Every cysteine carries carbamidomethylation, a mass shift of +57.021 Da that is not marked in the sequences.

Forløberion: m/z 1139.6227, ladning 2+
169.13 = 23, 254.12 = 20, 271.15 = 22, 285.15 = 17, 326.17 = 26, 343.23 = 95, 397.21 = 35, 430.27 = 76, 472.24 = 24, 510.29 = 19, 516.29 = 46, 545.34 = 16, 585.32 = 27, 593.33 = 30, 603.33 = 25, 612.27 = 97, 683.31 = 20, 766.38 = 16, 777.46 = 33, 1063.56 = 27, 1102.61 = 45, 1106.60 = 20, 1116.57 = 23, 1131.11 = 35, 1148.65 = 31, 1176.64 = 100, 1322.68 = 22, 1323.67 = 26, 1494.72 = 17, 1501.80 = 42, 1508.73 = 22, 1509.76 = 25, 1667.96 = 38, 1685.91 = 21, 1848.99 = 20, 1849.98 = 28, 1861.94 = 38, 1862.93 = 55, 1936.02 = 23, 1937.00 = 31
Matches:
* NRPEDAPIGLIPIDAIYSPVK: 0.90
Chemical formula: C104H168N26O31; Precursor error: -2.6 ppm; Explained intensity: 60%; Bond coverage: 9 of 20; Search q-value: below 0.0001; Protein's organism: Ruegeria pomeroyi; Precursor neutral mass: 2277.231 Da; Order not fixed by the main ion series: N1-R2, P3-D5, P7-L10, P12-D14, A15-I16, P19-K21
Annotated peaks: 1176.64 = b(11); 612.27 = b(5); 343.23 = y(3); 430.27 = y(4); 1102.61 = y(10); 1501.80 = b(14); 397.21 = int(DAPI); 1131.11 = prec-NH3++; 1148.65 = a(11); 593.33 = y(5); 1849.98 = b(17) 13C; 1063.56 = b(10); 326.17 = int(PID); 1936.02 = b(18); 271.15 = b(2); 1685.91 = b(16); 254.12 = b(2)-NH3; 1848.99 = b(17); 683.31 = b(6); 510.29 = int(PIDAI)

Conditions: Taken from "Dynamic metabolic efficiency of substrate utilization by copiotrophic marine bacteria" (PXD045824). Species listed for the study: Alteromonas macleodii and Ruegeria pomeroyi DSS-3. Conditions of this sample: strain: DSS-3; material: cells; medium: acetate. Digestion enzyme: trypsin. The mass spectrometer used for acquisition was Orbitrap Fusion.